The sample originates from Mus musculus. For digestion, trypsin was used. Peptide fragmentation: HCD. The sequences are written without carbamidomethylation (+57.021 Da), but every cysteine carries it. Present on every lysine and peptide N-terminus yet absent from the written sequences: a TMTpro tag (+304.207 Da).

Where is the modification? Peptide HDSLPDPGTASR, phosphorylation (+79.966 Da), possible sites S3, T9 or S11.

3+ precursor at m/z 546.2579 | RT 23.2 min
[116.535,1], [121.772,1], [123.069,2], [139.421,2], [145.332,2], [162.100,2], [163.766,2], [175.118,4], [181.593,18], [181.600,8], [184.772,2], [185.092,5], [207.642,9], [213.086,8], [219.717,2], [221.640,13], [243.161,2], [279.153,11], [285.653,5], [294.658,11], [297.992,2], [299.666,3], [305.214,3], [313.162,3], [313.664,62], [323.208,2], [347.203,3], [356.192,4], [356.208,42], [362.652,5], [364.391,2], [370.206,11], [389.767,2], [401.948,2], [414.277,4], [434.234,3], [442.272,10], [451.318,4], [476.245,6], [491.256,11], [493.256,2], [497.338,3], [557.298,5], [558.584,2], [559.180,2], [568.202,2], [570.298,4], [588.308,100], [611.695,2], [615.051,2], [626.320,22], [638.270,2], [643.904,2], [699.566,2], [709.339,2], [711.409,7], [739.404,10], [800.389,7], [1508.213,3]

Take y6(2+) at 294.658, y5 at 491.256 and y6 at 588.308: this evidence fits S3 and not T9. y6(2+) at 294.658, y5 at 491.256 and y6 at 588.308 can be explained by S3 but not by S11. The site is S3: HDS[Phospho]LPDPGTASR.

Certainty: high, 99%
Peak identities:
175.118	y1
185.092	internal-PD-CO
213.086	internal-PD
221.640	b1(2+)
279.153	b2(2+)
285.653	y6-H2O(2+)
294.658	y6(2+)
305.214	cleaved tag
313.664	b3-H3PO4(2+)
362.652	b3(2+)
370.206	b4-H3PO4(2+)
414.277	a1
434.234	y4
442.272	b1
476.245	b6-H3PO4(2+)
491.256	y5
557.298	b2
570.298	y6-H2O
588.308	y6
626.320	b3-H3PO4
739.404	b4-H3PO4
800.389	y8